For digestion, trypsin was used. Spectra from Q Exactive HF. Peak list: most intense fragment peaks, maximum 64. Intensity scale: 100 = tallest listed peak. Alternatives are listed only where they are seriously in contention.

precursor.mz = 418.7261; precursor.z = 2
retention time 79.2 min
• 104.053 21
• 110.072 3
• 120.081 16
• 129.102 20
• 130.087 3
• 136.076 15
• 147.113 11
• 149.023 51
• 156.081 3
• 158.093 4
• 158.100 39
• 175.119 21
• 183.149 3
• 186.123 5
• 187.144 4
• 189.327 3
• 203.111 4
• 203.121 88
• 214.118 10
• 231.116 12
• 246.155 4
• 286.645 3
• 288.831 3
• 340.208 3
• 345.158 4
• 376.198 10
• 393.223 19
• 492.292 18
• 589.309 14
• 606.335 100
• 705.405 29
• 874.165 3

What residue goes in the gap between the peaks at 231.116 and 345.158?
Gap: 114.042 | Match: asparagine (N) | Residue mass: 114.043

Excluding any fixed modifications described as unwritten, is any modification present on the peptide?
The answer is no.

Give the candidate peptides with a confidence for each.
#1 MVNVFAR, 0.99

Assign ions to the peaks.
175.119 y1
246.155 y2
393.223 y3
492.292 y4
606.335 y5
705.405 y6
231.116 b2
345.158 b3
158.093 y1-NH3
376.198 y3-NH3
589.309 y5-NH3
203.121 a2
186.123 internal VN-CO
214.118 internal VN
104.053 Imm-M
120.081 Imm-F

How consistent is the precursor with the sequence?
The theoretical value, m/z 418.7260, yields a relative error of +0.2 ppm.